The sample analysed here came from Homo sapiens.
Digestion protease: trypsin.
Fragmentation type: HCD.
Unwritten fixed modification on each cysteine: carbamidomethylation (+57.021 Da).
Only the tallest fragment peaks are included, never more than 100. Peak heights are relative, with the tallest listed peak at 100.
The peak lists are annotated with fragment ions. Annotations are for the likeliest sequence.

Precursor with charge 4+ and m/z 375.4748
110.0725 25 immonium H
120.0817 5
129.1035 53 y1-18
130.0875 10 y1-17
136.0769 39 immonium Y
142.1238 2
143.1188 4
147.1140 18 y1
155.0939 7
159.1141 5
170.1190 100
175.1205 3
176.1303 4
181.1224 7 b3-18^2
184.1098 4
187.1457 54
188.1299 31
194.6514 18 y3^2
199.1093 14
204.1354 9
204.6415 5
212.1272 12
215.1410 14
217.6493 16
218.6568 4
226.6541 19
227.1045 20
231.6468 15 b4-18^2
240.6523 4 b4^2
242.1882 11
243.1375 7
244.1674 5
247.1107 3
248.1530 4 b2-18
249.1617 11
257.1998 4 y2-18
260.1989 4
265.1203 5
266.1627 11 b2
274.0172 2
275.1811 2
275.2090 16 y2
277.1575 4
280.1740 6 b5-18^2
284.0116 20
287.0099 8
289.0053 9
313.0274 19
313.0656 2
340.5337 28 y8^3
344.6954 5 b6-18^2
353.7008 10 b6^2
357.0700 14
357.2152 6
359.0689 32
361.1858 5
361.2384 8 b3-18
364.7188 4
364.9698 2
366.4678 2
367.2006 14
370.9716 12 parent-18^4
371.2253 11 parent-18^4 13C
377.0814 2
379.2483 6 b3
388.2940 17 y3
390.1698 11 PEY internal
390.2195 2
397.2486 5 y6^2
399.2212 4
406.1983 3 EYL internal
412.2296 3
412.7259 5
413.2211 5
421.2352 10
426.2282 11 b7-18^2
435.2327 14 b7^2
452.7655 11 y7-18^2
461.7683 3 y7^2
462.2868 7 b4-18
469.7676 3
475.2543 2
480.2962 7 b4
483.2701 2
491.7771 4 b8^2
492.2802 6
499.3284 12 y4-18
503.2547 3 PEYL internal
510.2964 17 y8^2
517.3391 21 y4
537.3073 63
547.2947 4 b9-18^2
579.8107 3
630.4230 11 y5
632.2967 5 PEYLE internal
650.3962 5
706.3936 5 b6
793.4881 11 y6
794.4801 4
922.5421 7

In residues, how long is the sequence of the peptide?
Its length is 12 residues.

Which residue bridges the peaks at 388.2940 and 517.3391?
The residue matching the gap of 129.0451 is glutamate (E), residue mass 129.0426.

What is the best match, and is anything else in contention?
HKLTPEYLELKK
Confidence in the match: very high

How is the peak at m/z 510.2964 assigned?
The ion observed at m/z 510.2964 is y8^2. It represents the last 8 residues (PEYLELKK), charge 2+.

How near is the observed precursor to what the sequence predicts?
+9.7 ppm, based on a calculated m/z of 375.4712.

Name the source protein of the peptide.
Erlin-1 (ERLIN1, O75477), residues 276 to 287.

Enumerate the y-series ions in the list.
y1, y2, y3, y4, y5, y6, y7 and y8.